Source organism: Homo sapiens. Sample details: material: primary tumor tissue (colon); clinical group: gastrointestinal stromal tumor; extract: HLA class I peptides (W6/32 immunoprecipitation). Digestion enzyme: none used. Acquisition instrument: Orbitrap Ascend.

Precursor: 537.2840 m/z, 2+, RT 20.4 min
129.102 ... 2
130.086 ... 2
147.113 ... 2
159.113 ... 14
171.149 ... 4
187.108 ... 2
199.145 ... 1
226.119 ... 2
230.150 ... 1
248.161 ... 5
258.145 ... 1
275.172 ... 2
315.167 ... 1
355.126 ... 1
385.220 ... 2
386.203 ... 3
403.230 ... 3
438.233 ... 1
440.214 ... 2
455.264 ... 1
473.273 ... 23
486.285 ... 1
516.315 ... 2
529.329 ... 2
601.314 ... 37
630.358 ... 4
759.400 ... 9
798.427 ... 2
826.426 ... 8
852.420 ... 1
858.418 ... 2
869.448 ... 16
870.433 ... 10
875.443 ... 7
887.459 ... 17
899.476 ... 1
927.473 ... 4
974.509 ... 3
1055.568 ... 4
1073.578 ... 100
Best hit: SVQENIQQK
Confidence: confident
Elemental formula: C44H76N14O17
Calculated monoisotopic mass: 1072.5513 Da
Precursor mass error: +2.0 ppm
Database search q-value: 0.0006
Protein match: Kinesin-like protein KIF11 (KIF11, P52732)
Protein's organism: Homo sapiens
Precursor neutral mass: 1072.553 Da
Residues whose order the peaks leave open: S1-V2
Labelled peaks:
y(1)-H2O: 129.102
y(1)-NH3: 130.086
y(1): 147.113
a(2): 159.113
b(2): 187.108
y(2)-NH3: 258.145
y(2): 275.172
b(3): 315.167
y(3)-H2O: 385.220
y(3)-NH3: 386.203
y(3): 403.230
y(4): 516.315
y(5): 630.358
y(6): 759.400
y(7)-H2O: 869.448
y(7)-NH3: 870.433
y(7): 887.459
Probable co-eluting peptide: VVMRDPQTK/2 at m/z 537.29, with b(2) 199.145, y(2) 248.161, y(4) 473.273, b(4) 486.285, b(5) 601.314, b(7) 826.426, y(7) 875.443, b(8) 927.473, y(8) 974.509